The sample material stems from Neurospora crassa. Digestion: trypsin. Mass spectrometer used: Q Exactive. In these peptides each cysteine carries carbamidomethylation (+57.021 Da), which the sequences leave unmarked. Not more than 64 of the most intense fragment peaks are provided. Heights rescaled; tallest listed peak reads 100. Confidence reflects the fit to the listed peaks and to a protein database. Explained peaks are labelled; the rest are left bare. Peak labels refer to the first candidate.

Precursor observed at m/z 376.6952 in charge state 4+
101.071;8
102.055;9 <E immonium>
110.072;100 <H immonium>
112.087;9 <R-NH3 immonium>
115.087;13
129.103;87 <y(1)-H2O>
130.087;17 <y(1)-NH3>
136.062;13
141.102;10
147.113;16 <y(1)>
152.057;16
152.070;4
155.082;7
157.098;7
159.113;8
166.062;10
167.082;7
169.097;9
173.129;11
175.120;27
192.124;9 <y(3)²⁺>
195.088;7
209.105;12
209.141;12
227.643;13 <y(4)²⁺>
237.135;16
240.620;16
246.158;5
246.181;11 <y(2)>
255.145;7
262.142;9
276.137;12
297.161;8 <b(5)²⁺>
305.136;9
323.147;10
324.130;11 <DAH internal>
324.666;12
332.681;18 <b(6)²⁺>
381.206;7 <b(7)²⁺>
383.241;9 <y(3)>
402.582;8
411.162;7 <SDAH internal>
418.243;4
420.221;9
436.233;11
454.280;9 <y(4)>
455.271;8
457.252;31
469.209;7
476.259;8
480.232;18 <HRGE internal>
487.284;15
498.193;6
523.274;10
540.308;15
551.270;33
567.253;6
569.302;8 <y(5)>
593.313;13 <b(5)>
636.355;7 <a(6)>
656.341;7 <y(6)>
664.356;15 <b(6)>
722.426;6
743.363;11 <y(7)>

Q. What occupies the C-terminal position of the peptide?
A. That is lysine (K).

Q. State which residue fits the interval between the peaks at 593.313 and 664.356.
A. A difference of 71.043 is observed; it matches alanine (A), residue mass 71.037.

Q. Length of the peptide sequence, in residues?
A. Length: 14 residues.

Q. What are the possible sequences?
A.
#1 IHRGEAPSSDAHVK (prob. 0.99)

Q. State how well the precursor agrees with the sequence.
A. The m/z calculates to 376.6970, so the error is -4.8 ppm.